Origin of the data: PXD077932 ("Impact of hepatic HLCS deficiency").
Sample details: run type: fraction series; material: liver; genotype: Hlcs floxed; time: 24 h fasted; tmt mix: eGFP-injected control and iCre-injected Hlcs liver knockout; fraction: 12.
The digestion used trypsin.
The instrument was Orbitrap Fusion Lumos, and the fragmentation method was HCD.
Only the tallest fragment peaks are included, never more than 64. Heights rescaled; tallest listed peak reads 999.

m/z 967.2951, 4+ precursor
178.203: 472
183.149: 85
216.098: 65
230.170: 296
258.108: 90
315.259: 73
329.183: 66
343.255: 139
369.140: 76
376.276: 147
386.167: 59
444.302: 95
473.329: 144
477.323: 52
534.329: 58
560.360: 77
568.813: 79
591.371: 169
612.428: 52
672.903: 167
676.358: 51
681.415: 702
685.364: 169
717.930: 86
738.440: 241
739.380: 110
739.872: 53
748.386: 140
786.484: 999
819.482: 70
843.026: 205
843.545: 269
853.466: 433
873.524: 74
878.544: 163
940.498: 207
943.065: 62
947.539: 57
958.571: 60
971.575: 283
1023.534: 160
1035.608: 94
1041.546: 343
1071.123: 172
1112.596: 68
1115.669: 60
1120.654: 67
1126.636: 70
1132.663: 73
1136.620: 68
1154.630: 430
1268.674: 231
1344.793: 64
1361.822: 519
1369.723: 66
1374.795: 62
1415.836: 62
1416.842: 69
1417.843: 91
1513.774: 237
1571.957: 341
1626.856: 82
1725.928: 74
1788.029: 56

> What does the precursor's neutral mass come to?
Neutral mass: 3865.151 Da; formula: (m/z − 1.00728) × 4.

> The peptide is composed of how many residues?
Residues: 33.

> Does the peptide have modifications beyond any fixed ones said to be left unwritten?
Yes. To be listed: a TMT 6/10/11-plex tag on the N-terminus, deamidation on N5 and a TMT 6/10/11-plex tag on K33.

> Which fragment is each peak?
y1 +K(tmt) at 376.276; y2 +T at 477.323; y6 at 843.545; y11 at 1361.822; y11^2+ at 681.415; y13 +PI at 1571.957; y13^2+ at 786.484; y14^2+ +L at 843.026; y15^2+ +A at 878.544; y16^2+ +E at 943.065; y17^2+ +G at 971.575; y18^2+ +Q at 1035.608; y19^2+ +A at 1071.123; y20^2+ +V at 1120.654; b1 +(tmt)-L at 343.255; b2 +T at 444.302; b3 +F at 591.371; b4 +F at 738.440; b5 +N(deam) at 853.466; b6 +S at 940.498; b7 +T at 1041.546; b8 +L at 1154.630; b9 +N at 1268.674; b10 +T at 1369.723; b12 +SG at 1513.774; b13 +L at 1626.856; b14 +V at 1725.928; y11-17 at 1344.793; y11-17^2+ at 672.903; b7-18 at 1023.534; b8-18 at 1136.620; a1 at 315.259; a8 at 1126.636; internal NT at 216.098; internal GEA at 258.108; internal TLN at 329.183; internal AQGE at 386.167; cleaved tag at 230.170

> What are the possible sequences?
* (tmt)-LTFFN(deam)STLNTSGLVAQGEALPIPGAHRPGLVTK(tmt) 99%

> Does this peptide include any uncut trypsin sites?
No missed cleavages.

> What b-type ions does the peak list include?
b1, b2, b3, b4, b5, b6, b7, b8, b9, b10, b12, b13 and b14.

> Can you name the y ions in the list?
y1, y2, y6, y11, y13, y14, y15, y16, y17, y18, y19 and y20.

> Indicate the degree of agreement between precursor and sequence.
Error +0.1 ppm vs. calculated m/z 967.2950.